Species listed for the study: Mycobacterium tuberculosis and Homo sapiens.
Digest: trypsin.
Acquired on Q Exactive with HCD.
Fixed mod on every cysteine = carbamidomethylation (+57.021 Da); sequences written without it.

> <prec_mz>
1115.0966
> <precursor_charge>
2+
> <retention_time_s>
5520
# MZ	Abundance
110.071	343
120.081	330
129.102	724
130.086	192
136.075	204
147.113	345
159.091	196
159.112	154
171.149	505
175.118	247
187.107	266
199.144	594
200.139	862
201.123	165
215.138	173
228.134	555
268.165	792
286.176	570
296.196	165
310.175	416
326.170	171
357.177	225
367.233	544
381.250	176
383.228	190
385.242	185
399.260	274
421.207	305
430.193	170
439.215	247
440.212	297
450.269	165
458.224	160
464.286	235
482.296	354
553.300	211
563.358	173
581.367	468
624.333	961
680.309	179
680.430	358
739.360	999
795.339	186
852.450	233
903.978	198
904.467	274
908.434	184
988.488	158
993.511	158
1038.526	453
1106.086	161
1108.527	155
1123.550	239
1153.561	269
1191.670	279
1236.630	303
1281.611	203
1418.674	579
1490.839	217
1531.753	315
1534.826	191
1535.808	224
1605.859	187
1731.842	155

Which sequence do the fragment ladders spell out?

The precursor's neutral mass is 2228.179 Da, given m/z 1115.0966 and charge 2+.

For the y series, read from the C-terminus and start from water plus a proton (19.018):
y1 147.113: +128.095 = K
y2 310.175: +163.062 = Y
y3 439.215: +129.040 = E
y5 624.333: +185.118 = possibly G + K (order not shown)
y6 739.360: +115.027 = possibly D
y7 852.450: +113.090 = L/I
y8 1038.526: +186.076 = W
y9 1153.561: +115.035 = D
y10 1281.611: +128.050 = Q
y11 1418.674: +137.063 = H
y12 1531.753: +113.079 = L/I
Whole peptide (MH+) minus the last y ion: 697.43 = residues not identified by this step

b-ion series, N-terminus onward, starting at 1.007 (a proton):
b2 199.144: +198.137 = possibly V + V
b3 286.176: +87.032 = S
b4 385.242: +99.066 = V
b 1191.670: +806.428 = residues not identified by this step
b 1490.839: +299.169 = possibly L/I + W (order not shown)
b 1605.859: +115.020 = possibly D

Joining the ladders at b 385.242 and y 1531.753: 313.20 = residues not identified by this step

Result: <gap 198.137>SV<gap 313.20>LHQDWL<gap 115.020><gap 185.118>EYK, incomplete where a mass is shown. L = Leu or Ile.

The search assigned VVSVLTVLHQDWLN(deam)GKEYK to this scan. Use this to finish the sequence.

198.137: VV, 198.137 by calculation
313.20: LTV, 313.200 by calculation
115.020: N(deam), 115.027 by calculation
185.118: GK, 185.116 by calculation
Peptide mass: 2228.184 Da (calculated).

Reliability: 0.99
Peak annotations: y6 = 739.360 | y5 = 624.333 | b3-H2O = 268.165 | y1-H2O = 129.102 | b2 = 199.144 | y11 = 1418.674 | b3 = 286.176 | b4-H2O = 367.233 | a2 = 171.149 | b6-H2O = 581.367 | y8 = 1038.526 | y2 = 310.175 | b7-H2O = 680.430 | y1 = 147.113 | imm. H = 110.071 | y12 = 1531.753 | y3-H2O = 421.207 | b11 = 1191.670 | internal-VSVL = 399.260 | y9 = 1153.561 | internal-VS = 187.107 | y3 = 439.215 | y7 = 852.450 | b13 = 1490.839 | imm. Y = 136.075 | y10 = 1281.611 | imm. W = 159.091 | y1-NH3 = 130.086 | b14 = 1605.859 | b4 = 385.242 | internal-LT = 215.138 | internal-N(deam)GKE = 430.193 | internal-TV = 201.123 | parent-H2O++ = 1106.086 | internal-VS-CO = 159.112